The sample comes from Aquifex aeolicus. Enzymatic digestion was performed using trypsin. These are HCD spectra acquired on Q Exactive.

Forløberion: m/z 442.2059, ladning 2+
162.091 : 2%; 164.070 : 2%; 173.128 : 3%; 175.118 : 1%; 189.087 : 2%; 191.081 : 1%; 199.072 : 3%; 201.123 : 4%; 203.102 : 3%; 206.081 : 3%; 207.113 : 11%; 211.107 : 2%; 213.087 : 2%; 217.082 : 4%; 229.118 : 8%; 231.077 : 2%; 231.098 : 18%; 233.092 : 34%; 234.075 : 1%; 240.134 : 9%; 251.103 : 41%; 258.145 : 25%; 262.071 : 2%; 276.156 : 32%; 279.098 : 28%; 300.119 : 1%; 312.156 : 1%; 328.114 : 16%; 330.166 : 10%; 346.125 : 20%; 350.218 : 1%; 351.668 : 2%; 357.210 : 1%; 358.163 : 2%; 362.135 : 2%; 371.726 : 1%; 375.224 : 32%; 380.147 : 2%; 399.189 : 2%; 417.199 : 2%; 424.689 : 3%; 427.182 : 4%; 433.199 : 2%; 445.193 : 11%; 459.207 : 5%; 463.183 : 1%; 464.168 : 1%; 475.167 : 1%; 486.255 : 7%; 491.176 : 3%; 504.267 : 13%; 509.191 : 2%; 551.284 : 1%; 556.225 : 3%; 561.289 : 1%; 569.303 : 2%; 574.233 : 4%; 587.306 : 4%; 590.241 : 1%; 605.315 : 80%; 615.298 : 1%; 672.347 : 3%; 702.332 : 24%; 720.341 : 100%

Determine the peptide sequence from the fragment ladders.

The precursor ion (m/z 442.2059, charge 2+) has a neutral mass of 882.397 Da.

y ions read from the C-terminal end; the starting point is water plus a proton (19.018):
y2 276.156: +257.138 = a gap that may be E + K, or R + T (this step gives no order)
y3 375.224: +99.068 = V
y4 504.267: +129.043 = E
y5 605.315: +101.048 = T
y6 720.341: +115.026 = D
From the last y ion to the intact peptide (MH+): 163.06 = Y

b-ion series, N-terminus onward, starting at 1.007 (a proton):
b2 279.098: +278.091 = a gap that may be D + Y, or F + M, or M + M(+15.99) (this step gives no order)
b3 380.147: +101.049 = T
b4 509.191: +129.044 = E
Gap between the last b ion and the whole peptide (MH+, less water): 356.20 = a gap (residues unknown)

That gives YDTEV<gap 257.138>; these steps do not settle the rest.

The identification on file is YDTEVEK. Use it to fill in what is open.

EK accounts for the 257.138 gap (calc. 257.138).
Its calculated mass is 882.397 Da, and the precursor gives 882.397.

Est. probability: 99%
Assignments: 276.156 is y2 +EK | 375.224 is y3 +V | 504.267 is y4 +E | 605.315 is y5 +T | 720.341 is y6 +D | 279.098 is b2 +YD | 380.147 is b3 +T | 509.191 is b4 +E | 258.145 is y2-H2O | 357.210 is y3-H2O | 486.255 is y4-H2O | 587.306 is y5-H2O | 702.332 is y6-H2O | 351.668 is y6-H2O^2 | 362.135 is b3-H2O | 491.176 is b4-H2O | 590.241 is b5-H2O | 251.103 is a2 | 433.199 is precursor-H2O^2 | 189.087 is internal-DT-CO | 199.072 is internal-DT-H2O | 201.123 is internal-EV-CO | 203.102 is internal-TE-CO | 211.107 is internal-EV-H2O | 213.087 is internal-TE-H2O | 217.082 is internal-DT | 229.118 is internal-EV | 231.098 is internal-TE | 312.156 is internal-TEV-H2O | 328.114 is internal-DTE-H2O | 330.166 is internal-TEV | 346.125 is internal-DTE | 358.163 is internal-EVE | 445.193 is internal-DTEV | 459.207 is internal-TEVE